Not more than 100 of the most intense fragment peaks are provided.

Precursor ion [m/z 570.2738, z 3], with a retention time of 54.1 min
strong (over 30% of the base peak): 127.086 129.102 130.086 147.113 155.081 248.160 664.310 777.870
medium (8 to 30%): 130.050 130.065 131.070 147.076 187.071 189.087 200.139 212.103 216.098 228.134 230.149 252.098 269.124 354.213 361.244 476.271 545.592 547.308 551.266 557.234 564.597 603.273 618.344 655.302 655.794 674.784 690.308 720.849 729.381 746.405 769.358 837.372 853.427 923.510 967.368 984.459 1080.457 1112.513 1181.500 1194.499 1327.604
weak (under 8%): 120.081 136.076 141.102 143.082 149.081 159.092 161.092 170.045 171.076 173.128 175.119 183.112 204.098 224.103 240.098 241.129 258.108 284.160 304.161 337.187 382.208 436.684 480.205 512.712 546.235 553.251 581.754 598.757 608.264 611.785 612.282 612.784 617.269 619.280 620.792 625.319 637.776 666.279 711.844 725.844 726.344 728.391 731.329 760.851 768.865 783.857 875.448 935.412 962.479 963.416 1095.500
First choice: GPNISQQSEQAADLTK plus a sodium ion in place of a proton (+21.982 Da), site not determined
Confidence in the match: strong, 90%
Ions assigned: 147.113 = y1, 248.160 = y2, 361.244 = y3, 476.271 = y4, 547.308 = y5, 618.344 = y6, 746.405 = y7, 984.459 = y9, 1112.513 = y10, 620.792 = y11^2, 1327.604 = y12, 664.310 = y12^2, 720.849 = y13^2, 777.870 = y14^2, 551.266 = y15^3, 155.081 = b2, 269.124 = b3, 382.208 = b4, 963.416 = b9, 129.102 = y1-H2O, 130.086 = y1-NH3, 230.149 = y2-H2O, 728.391 = y7-H2O, 729.381 = y7-NH3, 1095.500 = y10-NH3, 611.785 = y11-H2O^2, 612.282 = y11-NH3^2, 655.302 = y12-H2O^2, 655.794 = y12-NH3^2, 711.844 = y13-H2O^2, 768.865 = y14-H2O^2, 769.358 = y14-NH3^2, 252.098 = b3-NH3, 127.086 = a2, 241.129 = a3, 354.213 = a4, 935.412 = a9, 564.597 = p-NH3^3, 143.082 = AA internal, 187.071 = AD internal, 200.139 = NI-CO internal, 212.103 = PN internal, 216.098 = SQ internal, 228.134 = NI internal, 258.108 = AAD internal, 612.784 = y11-NH3^2 M+1

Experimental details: The biological source of the sample is Marchantia polymorpha. Protease for the digest: trypsin. The instrument was Orbitrap Exploris 480, and the fragmentation method was HCD.